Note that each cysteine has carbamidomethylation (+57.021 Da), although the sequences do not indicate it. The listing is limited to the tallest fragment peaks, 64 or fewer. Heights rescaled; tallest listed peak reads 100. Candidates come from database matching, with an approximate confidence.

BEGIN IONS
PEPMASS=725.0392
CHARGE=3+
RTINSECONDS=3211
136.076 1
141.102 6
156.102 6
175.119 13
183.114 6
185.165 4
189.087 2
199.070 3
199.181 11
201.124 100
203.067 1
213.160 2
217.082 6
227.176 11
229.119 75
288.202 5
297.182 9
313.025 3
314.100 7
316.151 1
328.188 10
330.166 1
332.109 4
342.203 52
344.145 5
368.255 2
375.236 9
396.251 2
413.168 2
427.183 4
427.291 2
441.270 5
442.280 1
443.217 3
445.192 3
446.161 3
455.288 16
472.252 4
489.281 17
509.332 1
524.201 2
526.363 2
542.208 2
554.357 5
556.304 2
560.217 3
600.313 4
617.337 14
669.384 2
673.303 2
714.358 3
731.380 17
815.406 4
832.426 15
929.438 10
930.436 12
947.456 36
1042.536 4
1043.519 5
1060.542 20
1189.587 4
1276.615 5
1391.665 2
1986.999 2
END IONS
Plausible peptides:
1) DILLVDLN(deam)SEIDTNQNSLR - 99%
Calculated monoisotopic mass: 2172.0910 Da
Explained intensity: 90%
Species: Homo sapiens
Order taken from the database: D1-I2, L7-N8
Interpreted peaks: y1 at 175.119, internal-LV-CO at 185.165, internal-SE-CO at 189.087, internal-SE-H2O at 199.070, internal-IL-CO at 199.181, a2 at 201.124, internal-N(deam)S at 203.067, internal-LV at 213.160, internal-SE at 217.082, internal-IL at 227.176, b2 at 229.119, y2 at 288.202, internal-N(deam)SE-H2O at 314.100, internal-LN(deam)S at 316.151, internal-LVD at 328.188, internal-SEI at 330.166, internal-N(deam)SE at 332.109, b3 at 342.203, internal-DLN(deam) at 344.145, y3 at 375.236, a4 at 427.291, internal-LLVD at 441.270, internal-VDLN(deam) at 443.217, internal-LN(deam)SE at 445.192, b4 at 455.288, y4-NH3 at 472.252, y4 at 489.281, a5 at 526.363, b5 at 554.357, y5-NH3 at 600.313, y5 at 617.337, b6 at 669.384, y6-NH3 at 714.358, y6 at 731.380, y7-NH3 at 815.406, y7 at 832.426, y8-H2O at 929.438, y8-NH3 at 930.436, y8 at 947.456, y9-H2O at 1042.536, y9-NH3 at 1043.519, y9 at 1060.542, y10 at 1189.587, y11 at 1276.615

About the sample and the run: The sample was prepared from Homo sapiens. The proteins had been digested by trypsin. The peptide ions were fragmented by HCD.